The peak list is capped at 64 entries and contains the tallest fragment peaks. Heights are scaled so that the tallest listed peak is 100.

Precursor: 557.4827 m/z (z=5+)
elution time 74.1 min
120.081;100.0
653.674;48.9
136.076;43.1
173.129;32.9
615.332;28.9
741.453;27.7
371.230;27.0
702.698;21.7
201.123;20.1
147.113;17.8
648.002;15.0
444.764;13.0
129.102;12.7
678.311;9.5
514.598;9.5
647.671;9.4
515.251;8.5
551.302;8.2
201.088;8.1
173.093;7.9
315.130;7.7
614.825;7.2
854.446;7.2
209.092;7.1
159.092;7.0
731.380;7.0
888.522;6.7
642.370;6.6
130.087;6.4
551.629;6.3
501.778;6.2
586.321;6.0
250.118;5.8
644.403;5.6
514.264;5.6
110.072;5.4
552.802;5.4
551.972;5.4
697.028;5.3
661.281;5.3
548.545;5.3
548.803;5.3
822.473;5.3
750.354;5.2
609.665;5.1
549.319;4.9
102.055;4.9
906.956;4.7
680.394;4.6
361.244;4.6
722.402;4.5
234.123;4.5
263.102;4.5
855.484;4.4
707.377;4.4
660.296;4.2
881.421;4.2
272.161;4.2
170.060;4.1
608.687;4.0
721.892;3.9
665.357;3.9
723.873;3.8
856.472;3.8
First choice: SLAENYFDSTGRLTPEFSHRLTNK (0.99)
Modifications: none; Formula: C122H187N35O40; Taxon: Mus musculus; Measured neutral mass: 2782.377 Da; Order not fixed by the main ion series: S1-L2, E4-N5, T10-R12, L13-T14, P15-E16, S18-N23
Peaks accounted for:
immonium E 102.055
immonium H 110.072
immonium F 120.081
y1-18 129.102
y1-17 130.087
immonium Y 136.076
y1 147.113
y3-17^2 173.093
a2 173.129
internal AE 201.088
b2 201.123
internal FD 263.102
b3 272.161
internal AEN 315.130
y8^2 501.778
b5 515.251
y15^3 586.321
y10^2 614.825
y16^3 615.332
y17^3 653.674
b6-18 660.296
b6-17 661.281
b6 678.311
y18^3 702.698
y12^2 721.892
y7 855.484

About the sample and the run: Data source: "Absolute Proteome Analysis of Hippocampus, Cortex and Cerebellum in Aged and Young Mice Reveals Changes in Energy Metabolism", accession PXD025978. Sample source (organism): Mus musculus. Brain regions lysed in SDS; MED FASP digestion with LysC then trypsin without cysteine alkylation; LC-MS/MS on Q Exactive HF; MaxQuant analysis with total protein approach quantification. Recorded for this sample: strain: C57BL/10J; extract: SDS lysate, MED FASP LysC and trypsin digest. The peptides come from proteins digested with trypsin. Spectra were acquired by HCD fragmentation; the instrument was Q Exactive HF.